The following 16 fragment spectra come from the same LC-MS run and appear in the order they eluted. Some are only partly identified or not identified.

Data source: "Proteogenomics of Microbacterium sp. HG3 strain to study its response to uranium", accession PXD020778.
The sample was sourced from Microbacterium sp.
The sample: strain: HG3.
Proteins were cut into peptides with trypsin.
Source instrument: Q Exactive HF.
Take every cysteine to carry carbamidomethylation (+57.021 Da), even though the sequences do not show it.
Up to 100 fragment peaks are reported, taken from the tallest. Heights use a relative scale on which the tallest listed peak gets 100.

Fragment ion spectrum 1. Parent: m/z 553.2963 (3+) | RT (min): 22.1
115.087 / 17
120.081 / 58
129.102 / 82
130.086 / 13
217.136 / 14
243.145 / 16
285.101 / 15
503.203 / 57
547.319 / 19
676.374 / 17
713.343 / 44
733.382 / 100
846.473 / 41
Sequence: FAHM(+15.99)PLVLGETGNKK
Reliability: good
Alternatives: -
Explained peaks:
immonium F: 120.081
y1-18: 129.102
y1-17: 130.086
internal NK: 243.145
internal HM(+15.99): 285.101
b4: 503.203
y5: 547.319
y6: 676.374
b6: 713.343
y7: 733.382
y8: 846.473

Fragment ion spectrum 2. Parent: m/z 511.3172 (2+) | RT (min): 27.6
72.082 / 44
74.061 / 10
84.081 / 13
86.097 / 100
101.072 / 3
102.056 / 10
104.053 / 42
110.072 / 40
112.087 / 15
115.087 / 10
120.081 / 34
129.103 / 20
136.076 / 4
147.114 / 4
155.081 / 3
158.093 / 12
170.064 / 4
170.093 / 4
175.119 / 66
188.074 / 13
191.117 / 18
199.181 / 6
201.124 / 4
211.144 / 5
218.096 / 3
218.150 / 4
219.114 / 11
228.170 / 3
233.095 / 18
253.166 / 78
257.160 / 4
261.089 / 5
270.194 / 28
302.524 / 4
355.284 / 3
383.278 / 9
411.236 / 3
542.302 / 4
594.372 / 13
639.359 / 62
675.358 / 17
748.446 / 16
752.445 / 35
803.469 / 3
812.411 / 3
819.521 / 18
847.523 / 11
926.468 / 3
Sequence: LRIPGGPGVR
Reliability: firm
Alternatives: -
Explained peaks:
immonium V: 72.082
immonium L/I: 86.097
immonium R-17: 112.087
internal PG: 155.081
y1-17: 158.093
y1: 175.119
internal IP: 211.144
b2-17: 253.166
y2-17: 257.160
b2: 270.194
a3: 355.284
b3: 383.278
y4-17: 411.236
y6: 542.302
b6: 594.372
y7: 639.359
b8: 748.446
y8: 752.445
a9: 819.521
b9: 847.523

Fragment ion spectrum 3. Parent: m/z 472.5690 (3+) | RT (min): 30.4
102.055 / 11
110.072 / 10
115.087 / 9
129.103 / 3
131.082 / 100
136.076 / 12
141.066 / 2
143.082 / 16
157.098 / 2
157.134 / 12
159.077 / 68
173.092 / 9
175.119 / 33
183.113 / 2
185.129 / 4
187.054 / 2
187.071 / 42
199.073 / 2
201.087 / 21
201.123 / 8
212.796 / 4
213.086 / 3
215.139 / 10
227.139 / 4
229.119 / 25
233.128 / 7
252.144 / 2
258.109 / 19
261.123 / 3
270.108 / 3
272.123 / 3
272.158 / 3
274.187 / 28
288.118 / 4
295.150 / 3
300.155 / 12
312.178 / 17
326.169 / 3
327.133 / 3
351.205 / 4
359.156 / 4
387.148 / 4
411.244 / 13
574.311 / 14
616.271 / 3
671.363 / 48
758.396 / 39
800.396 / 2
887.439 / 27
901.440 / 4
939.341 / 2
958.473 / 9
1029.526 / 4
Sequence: SAIDAAESPYVHR
Reliability: firm
Alternatives: -
Explained peaks:
immonium E: 102.055
immonium H: 110.072
internal AA-28: 115.087
a2: 131.082
immonium Y: 136.076
b2-18: 141.066
internal AA: 143.082
internal AI-28: 157.134
b2: 159.077
internal AE-28: 173.092
y1: 175.119
internal AI: 185.129
internal DA: 187.071
internal AE: 201.087
internal ID-28: 201.123
internal ID: 229.119
internal PY-28: 233.128
internal DAA: 258.109
internal PY: 261.123
internal AES-18: 270.108
internal AAE: 272.123
b3: 272.158
internal AES: 288.118
y2-17: 295.150
internal AID: 300.155
y2: 312.178
internal AAES: 359.156
y3: 411.244
y4: 574.311
y5: 671.363
y6: 758.396
y7: 887.439
y8: 958.473

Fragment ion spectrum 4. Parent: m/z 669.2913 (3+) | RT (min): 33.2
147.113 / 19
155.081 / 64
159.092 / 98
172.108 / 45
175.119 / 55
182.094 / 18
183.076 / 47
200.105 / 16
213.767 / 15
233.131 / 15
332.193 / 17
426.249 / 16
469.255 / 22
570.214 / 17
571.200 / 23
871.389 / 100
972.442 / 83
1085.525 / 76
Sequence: QAGDDTWM(+15.99)LTGTDEHGQK
Reliability: good
Alternatives: -
Explained peaks:
y1: 147.113
immonium W: 159.092
a2: 172.108
b2-18: 182.094
b2-17: 183.076
b2: 200.105
y3: 332.193
y4: 469.255
b6-18: 570.214
b6-17: 571.200
y8: 871.389
y9: 972.442
y10: 1085.525

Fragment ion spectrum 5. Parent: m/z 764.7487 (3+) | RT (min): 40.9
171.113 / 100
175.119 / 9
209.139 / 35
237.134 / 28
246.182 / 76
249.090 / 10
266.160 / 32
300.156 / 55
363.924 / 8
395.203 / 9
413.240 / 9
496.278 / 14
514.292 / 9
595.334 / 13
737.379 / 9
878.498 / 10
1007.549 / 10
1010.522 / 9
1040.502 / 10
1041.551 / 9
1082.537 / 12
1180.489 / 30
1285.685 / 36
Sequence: AVELTVHKEPPRLGEGGFEVK
Reliability: good
Alternatives: -
Explained peaks:
b2: 171.113
internal VH-28: 209.139
internal VH: 237.134
y2: 246.182
internal HK: 266.160
b3: 300.156
internal HKE: 395.203
b4: 413.240
b5-18: 496.278
b5: 514.292
b6-18: 595.334
b8: 878.498
b9: 1007.549
y12: 1285.685

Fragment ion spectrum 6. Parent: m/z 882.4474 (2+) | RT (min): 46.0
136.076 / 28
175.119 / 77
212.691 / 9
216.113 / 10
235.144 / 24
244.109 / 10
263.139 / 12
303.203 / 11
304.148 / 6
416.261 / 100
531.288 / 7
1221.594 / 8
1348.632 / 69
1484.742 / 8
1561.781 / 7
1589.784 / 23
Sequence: YVAELAEATREDGAIR
Reliability: good
Alternatives: -
Explained peaks:
immonium Y: 136.076
y1: 175.119
a2: 235.144
b2: 263.139
y4: 416.261
y5: 531.288
b12: 1348.632
y14-17: 1484.742
a15: 1561.781
b15: 1589.784

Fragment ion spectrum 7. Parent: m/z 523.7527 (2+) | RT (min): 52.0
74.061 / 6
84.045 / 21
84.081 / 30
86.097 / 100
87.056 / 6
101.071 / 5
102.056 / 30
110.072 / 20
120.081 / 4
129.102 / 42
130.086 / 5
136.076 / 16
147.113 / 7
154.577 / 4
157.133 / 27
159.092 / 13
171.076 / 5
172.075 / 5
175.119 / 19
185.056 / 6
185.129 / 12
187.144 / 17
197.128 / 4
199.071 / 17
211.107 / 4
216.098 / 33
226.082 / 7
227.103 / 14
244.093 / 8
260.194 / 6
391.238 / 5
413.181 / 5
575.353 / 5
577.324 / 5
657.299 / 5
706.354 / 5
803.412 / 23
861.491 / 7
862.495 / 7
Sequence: NEPEWMLK
Reliability: firm
Alternatives: -
Explained peaks:
immonium E-18: 84.045
immonium K-17: 84.081
immonium L/I: 86.097
a1: 87.056
immonium E: 102.056
y1-18: 129.102
y1-17: 130.086
y1: 147.113
immonium W: 159.092
a2: 216.098
b2-18: 226.082
b2: 244.093
y2: 260.194
y3: 391.238
internal PEW: 413.181
y5: 706.354
y6: 803.412

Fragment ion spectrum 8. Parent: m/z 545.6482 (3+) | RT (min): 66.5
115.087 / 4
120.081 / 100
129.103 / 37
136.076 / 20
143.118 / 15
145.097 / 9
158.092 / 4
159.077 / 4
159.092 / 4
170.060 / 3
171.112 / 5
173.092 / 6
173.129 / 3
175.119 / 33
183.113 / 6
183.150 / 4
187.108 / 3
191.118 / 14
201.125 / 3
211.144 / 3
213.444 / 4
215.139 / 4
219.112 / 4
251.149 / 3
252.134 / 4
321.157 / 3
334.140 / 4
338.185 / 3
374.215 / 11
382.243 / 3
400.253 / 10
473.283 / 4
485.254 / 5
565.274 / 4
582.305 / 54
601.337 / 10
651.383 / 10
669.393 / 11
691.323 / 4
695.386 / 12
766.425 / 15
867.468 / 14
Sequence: GTKIPATVTALPFYR
Reliability: firm
Alternatives: -
Explained peaks:
immonium F: 120.081
immonium Y: 136.076
internal AT-28: 145.097
y1-17: 158.092
b2: 159.077
internal AT: 173.092
internal TV-28: 173.129
y1: 175.119
internal TV-18: 183.113
internal IP-28: 183.150
internal TV: 201.125
internal IP: 211.144
y2-17: 321.157
y2: 338.185
b4-18: 382.243
b4: 400.253
y3: 485.254
y4-17: 565.274
y4: 582.305
b7-18: 651.383
b7: 669.393
y5: 695.386
y6: 766.425
y7: 867.468

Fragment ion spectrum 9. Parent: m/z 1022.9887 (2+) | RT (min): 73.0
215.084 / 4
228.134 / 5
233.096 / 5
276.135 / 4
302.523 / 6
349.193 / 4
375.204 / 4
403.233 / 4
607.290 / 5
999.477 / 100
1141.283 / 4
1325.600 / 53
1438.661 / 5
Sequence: MTVQFLPNDPPGETDVER
Reliability: good
Alternatives: -
Explained peaks:
b2-18: 215.084
internal VQ: 228.134
b2: 233.096
internal QF: 276.135
internal VQF: 375.204
y3: 403.233
b5: 607.290
y9: 999.477
y12: 1325.600
y13: 1438.661

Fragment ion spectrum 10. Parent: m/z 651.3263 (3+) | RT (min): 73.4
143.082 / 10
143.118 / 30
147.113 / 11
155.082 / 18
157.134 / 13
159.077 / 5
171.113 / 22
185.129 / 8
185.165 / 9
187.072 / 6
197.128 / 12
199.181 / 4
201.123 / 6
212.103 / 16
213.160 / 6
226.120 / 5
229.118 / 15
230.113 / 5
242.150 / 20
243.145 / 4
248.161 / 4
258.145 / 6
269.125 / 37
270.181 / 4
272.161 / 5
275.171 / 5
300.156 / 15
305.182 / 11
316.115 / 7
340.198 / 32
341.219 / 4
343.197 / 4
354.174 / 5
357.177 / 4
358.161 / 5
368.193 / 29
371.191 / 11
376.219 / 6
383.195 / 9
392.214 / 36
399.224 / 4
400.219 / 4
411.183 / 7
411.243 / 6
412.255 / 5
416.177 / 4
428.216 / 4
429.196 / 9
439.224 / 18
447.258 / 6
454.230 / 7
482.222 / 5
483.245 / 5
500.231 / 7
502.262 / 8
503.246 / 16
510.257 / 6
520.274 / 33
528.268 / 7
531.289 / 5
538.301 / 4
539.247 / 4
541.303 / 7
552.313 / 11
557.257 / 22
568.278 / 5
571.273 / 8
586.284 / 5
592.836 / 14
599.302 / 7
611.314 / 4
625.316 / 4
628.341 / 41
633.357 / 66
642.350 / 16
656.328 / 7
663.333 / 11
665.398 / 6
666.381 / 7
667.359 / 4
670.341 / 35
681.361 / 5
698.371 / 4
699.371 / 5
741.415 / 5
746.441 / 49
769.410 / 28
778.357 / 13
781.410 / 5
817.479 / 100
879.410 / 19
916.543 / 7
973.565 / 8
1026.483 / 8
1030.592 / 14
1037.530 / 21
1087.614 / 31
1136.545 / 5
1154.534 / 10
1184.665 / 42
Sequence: AVTGAGEIVGAFTDSEATQK
Reliability: good
Alternatives: -
Explained peaks:
a2: 143.118
y1: 147.113
b2: 171.113
y2-17: 258.145
b3: 272.161
y2: 275.171
y3: 376.219
b5: 400.219
y4: 447.258
b7-18: 568.278
b7: 586.284
y6: 663.333
b8-18: 681.361
b8: 699.371
y7: 778.357
y8: 879.410
y9: 1026.483
y11: 1154.534

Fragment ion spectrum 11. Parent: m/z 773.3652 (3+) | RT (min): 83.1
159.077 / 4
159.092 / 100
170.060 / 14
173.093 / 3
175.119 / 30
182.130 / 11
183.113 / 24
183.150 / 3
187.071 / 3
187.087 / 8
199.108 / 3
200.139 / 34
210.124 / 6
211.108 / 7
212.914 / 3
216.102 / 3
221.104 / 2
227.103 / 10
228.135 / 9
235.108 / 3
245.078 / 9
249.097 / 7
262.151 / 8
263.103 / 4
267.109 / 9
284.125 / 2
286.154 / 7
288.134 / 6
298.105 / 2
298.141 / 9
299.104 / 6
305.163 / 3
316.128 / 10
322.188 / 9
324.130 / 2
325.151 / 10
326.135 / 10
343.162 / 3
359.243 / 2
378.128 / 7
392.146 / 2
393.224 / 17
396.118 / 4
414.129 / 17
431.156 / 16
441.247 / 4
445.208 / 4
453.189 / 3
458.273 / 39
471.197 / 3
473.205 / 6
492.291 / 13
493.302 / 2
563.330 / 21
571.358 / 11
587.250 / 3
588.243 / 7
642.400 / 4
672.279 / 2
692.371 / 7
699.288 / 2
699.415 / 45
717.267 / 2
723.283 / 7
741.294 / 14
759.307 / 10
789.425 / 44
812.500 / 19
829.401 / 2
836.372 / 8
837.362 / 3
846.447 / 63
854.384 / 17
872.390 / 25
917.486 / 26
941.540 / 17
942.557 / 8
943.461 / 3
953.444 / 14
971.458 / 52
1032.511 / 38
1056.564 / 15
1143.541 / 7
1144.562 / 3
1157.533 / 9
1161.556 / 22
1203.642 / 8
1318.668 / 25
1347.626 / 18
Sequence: EHGFGSGSLVWEDAGPEAVAFR
Reliability: firm
Alternatives: -
Explained peaks:
internal DA-28: 159.077
immonium W: 159.092
y1: 175.119
internal DA: 187.071
internal PE-28: 199.108
internal PE: 227.103
internal ED: 245.078
b2-18: 249.097
b2: 267.109
internal GPE: 284.125
internal VW: 286.154
internal WE-28: 288.134
internal PEA: 298.141
y2-17: 305.163
internal WE: 316.128
y2: 322.188
b3: 324.130
y3: 393.224
internal WED: 431.156
b4-18: 453.189
b4: 471.197
y4: 492.291
y5: 563.330
b7: 672.279
y6: 692.371
b8-18: 741.294
b8: 759.307
y7: 789.425
y8: 846.447
b9-18: 854.384
b9: 872.390
y9: 917.486
a10: 943.461
b10-18: 953.444
b10: 971.458
y10: 1032.511
y11-18: 1143.541
b11: 1157.533
y11: 1161.556
y12: 1347.626

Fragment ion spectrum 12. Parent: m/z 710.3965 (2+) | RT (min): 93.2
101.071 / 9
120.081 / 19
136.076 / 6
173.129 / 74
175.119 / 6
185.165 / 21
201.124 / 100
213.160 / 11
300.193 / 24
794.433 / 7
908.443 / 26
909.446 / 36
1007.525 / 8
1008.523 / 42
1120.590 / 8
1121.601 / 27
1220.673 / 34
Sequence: TVVLVDDVLFSGR
Reliability: good
Alternatives: -
Explained peaks:
immonium F: 120.081
a2: 173.129
y1: 175.119
internal VL-28: 185.165
b2: 201.124
internal VL: 213.160
b3: 300.193
y8: 908.443
y9: 1007.525
y10: 1120.590

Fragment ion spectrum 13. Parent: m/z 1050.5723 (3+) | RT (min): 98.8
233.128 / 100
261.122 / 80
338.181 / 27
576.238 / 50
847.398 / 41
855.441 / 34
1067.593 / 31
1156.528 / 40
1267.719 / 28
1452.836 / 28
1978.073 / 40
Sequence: LLPYWESAIVPDLEAGKTVLVTAHGNSLR
Reliability: tentative
Alternatives: -
Explained peaks:
y8: 855.441
y10: 1067.593
y12: 1267.719
y14: 1452.836
y19: 1978.073

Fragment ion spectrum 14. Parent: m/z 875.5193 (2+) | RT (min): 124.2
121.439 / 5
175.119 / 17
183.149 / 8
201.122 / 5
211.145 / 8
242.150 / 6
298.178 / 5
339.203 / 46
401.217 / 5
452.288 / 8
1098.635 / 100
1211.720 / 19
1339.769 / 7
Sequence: SLPLQLPENMLLLIR
Reliability: good
Alternatives: -
Explained peaks:
y1: 175.119
internal LP-28: 183.149
b2: 201.122
internal LP: 211.145
internal LQ: 242.150
b3: 298.178
internal PLQ: 339.203
internal LPLQ: 452.288
y9: 1098.635
y10: 1211.720
y11: 1339.769

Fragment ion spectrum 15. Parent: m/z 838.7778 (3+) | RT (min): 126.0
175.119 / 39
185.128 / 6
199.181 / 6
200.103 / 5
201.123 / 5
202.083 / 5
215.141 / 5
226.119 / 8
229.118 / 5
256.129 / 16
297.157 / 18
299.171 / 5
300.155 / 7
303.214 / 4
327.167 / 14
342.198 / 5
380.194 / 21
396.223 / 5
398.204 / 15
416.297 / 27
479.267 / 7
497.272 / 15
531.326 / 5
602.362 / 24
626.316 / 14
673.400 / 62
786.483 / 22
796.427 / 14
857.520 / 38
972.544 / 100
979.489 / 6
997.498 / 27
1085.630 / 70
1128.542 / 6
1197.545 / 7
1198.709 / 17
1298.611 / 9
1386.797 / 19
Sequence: TPGAAVEGLSGGMSTLIDALAADLKR
Reliability: firm
Alternatives: -
Explained peaks:
y1: 175.119
internal AL: 185.128
internal GAA: 200.103
internal LS: 201.123
internal SGG: 202.083
internal TL: 215.141
internal PGA: 226.119
internal VE: 229.118
b3: 256.129
internal PGAA: 297.157
a4: 299.171
internal AVE: 300.155
y2: 303.214
b4: 327.167
b5-18: 380.194
internal PGAAV: 396.223
b5: 398.204
y3: 416.297
b6: 497.272
y4: 531.326
y5: 602.362
b7: 626.316
y6: 673.400
y7: 786.483
b9: 796.427
y8: 857.520
y9: 972.544
b12-18: 979.489
b12: 997.498
y10: 1085.630
b13: 1128.542
y11: 1198.709
b15-18: 1298.611
y13: 1386.797

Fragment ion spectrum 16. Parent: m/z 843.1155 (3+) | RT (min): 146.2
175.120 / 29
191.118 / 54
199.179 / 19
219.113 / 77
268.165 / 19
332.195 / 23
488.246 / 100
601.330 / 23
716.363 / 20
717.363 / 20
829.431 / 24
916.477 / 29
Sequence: AFLADPAVLILDEATASLDIPSER
Reliability: good
Alternatives: -
Explained peaks:
y1: 175.120
a2: 191.118
b2: 219.113
internal PAV: 268.165
b3: 332.195
y4: 488.246
y5: 601.330
y6: 716.363
y7: 829.431
y8: 916.477